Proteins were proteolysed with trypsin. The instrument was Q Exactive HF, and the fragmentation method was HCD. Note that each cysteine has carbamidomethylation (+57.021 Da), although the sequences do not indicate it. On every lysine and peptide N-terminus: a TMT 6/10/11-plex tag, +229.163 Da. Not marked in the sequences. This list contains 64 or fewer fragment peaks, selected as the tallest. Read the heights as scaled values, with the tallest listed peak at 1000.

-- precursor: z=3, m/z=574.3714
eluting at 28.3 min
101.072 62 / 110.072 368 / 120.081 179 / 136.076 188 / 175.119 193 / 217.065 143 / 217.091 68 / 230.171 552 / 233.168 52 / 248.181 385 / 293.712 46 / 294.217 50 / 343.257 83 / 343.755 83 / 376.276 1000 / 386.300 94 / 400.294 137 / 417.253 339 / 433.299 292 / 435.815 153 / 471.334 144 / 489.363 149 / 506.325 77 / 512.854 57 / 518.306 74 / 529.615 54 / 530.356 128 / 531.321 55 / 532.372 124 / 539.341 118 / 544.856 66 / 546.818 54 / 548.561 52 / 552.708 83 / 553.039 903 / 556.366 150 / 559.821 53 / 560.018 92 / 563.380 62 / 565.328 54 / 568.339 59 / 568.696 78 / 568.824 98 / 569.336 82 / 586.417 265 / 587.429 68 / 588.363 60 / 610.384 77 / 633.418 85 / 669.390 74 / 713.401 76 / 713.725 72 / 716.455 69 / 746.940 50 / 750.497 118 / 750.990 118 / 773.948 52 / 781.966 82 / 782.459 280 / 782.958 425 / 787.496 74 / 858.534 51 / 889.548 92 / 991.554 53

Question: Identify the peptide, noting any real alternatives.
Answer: KVIAAM[+15.9949]TVGK (90%); KVIASMTVGK (5%)

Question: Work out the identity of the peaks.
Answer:
mz,ion
230.171,cleaved tag
294.217,b1 2+
343.755,b2 2+
376.276,y1
400.294,b3 2+
433.299,y2
435.815,b4 2+
471.334,b5 2+
518.306,y8 2+
532.372,y3
544.856,b6 2+
553.039,precursor-CH4SO 3+
568.696,precursor-NH3 3+
587.429,b1
633.418,y4
716.455,y5-CH4SO
787.496,y6-CH4SO
858.534,y7-CH4SO

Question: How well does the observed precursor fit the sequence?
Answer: Using the theoretical m/z of 574.3703, one obtains an error of +2.0 ppm.